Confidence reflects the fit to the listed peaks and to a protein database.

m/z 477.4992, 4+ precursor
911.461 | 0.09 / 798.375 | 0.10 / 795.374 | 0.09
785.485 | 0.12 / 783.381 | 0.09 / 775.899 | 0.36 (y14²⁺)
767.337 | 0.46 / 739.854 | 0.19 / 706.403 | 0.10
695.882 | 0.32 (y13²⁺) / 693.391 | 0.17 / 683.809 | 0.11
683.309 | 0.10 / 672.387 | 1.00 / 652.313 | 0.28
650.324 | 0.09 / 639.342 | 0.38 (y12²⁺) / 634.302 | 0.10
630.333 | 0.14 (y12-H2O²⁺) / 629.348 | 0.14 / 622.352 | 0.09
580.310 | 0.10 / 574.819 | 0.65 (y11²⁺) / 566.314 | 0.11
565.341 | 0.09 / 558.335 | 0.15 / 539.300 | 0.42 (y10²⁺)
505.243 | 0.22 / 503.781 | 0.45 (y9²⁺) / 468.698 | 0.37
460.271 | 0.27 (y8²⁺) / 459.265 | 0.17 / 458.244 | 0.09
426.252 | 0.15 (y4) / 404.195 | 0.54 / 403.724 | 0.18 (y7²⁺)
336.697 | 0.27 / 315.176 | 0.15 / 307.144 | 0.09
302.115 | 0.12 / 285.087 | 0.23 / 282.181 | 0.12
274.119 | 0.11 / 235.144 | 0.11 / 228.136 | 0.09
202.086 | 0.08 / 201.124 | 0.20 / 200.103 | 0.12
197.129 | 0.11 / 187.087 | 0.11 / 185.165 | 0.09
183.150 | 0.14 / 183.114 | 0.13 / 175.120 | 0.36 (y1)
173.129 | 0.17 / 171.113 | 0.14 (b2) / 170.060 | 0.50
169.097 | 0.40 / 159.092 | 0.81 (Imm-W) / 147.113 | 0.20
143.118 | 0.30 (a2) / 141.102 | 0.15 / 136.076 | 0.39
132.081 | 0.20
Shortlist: {"VAWC(+57.02)LEAASLSHRPGPR": 0.99}
Modified residues: carbamidomethylation on C4
Calculated mass: 1905.9632 Da
Bond coverage: 11 of 16
Protein's organism: Homo sapiens
Neutral mass: 1905.968 Da
Probable co-eluting peptide: WDFTPC(+57.02)K, 2+, precursor 477.21. Ions: y1 147.113, b2 302.115, y2 307.144, y3 404.195, y4 505.243, y5 652.313, y6 767.337

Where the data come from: The study's record names Homo sapiens and Mus musculus. Experimental condition: strain: hiPSC-derived induced neurons; material: induced neurons; time: 3 weeks; extract: postsynaptic density fraction. Digestion of the proteins employed trypsin. The instrument in this experiment was Q Exactive; ions were fragmented by HCD.